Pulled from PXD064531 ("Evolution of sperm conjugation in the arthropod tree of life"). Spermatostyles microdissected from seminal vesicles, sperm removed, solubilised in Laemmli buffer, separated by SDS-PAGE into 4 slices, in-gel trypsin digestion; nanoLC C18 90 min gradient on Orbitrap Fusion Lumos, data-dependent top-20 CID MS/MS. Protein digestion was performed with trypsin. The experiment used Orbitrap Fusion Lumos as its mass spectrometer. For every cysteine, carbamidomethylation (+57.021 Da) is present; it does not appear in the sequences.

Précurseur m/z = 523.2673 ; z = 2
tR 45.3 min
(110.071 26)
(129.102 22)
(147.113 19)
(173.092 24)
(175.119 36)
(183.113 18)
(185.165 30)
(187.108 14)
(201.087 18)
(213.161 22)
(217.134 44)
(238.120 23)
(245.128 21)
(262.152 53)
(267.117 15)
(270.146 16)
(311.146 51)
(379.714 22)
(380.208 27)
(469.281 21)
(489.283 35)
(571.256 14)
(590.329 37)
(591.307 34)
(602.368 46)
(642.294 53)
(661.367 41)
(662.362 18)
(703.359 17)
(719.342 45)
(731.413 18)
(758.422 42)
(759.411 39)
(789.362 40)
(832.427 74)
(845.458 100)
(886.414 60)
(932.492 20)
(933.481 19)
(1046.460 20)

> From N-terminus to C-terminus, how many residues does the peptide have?
Peptide length = 9 residues.

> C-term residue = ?
R, arginine.

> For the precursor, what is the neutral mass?
Using (m/z − 1.00728) × 2, the mass is 1044.520 Da.

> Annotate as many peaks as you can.
175.119 = y1, 262.152 = y2, 489.283 = y4, 602.368 = y5, 731.413 = y6, 845.458 = y7, 201.087 = b2, 245.128 = y2-NH3, 173.092 = a2

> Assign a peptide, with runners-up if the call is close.
AENELNLSR (99%)

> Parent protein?
NADH dehydrogenase [ubiquinone] 1 alpha subcomplex subunit 5 (g.12406, A0A1B6EI81, Cuerna arida), residues 90 to 98.

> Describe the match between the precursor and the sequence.
Taking 523.2673 as the calculated m/z, the error equals +0.1 ppm.

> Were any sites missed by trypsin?
The peptide contains none.